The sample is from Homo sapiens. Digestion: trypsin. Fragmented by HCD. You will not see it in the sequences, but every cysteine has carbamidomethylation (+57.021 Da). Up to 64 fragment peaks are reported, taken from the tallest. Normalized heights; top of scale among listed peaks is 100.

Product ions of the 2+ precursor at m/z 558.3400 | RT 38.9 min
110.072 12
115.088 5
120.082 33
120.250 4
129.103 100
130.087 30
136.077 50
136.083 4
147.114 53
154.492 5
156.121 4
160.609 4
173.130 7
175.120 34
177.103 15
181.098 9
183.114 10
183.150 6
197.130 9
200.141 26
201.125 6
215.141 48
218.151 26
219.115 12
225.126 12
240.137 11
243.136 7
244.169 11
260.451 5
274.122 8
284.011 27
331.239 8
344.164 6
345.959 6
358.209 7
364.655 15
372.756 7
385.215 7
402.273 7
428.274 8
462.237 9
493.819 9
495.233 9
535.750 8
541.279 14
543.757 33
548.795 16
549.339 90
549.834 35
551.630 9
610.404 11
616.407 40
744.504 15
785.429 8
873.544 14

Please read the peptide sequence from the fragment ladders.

From precursor m/z 558.3400 and charge 2+, the neutral mass comes to 1114.665 Da.

In the y series, reading runs from the C-terminus and begins at water plus a proton (19.018):
y1 147.114: +128.096 = K
y2 218.151: +71.037 = A
y3 331.239: +113.088 = L/I
y4 402.273: +71.034 = A
y6 616.407: +214.134 = a mass that would fit L/I + T
y7 744.504: +128.097 = K
y8 873.544: +129.040 = E
Between the last y ion and the whole peptide (MH+): 242.13 = a mass that would fit E + L/I, or K + N

Combined: <242.13>EK<214.134>ALAK. These steps give only the mass of each gap. Mass does not tell L from I, so L stands for either.

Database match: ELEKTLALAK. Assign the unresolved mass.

Gap 242.13 -> EL (242.127)
Gap 214.134 -> TL (214.132)
Whole peptide: calculated 1114.660 Da, measured 1114.665.

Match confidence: 99%
Annotation: y1-H2O at 129.10, parent-H2O^2 at 549.34, y1 at 147.11, a2 at 215.14, y6 at 616.41, parent-NH3^2 at 549.83, y1-NH3 at 130.09, y2 at 218.15, y2-H2O at 200.14, y7 at 744.50, y8 at 873.54, b2-H2O at 225.13, y9^2 at 493.82, y8-H2O^2 at 428.27, y3 at 331.24, b2 at 243.14, y7^2 at 372.76, y4 at 402.27, y2-NH3 at 201.13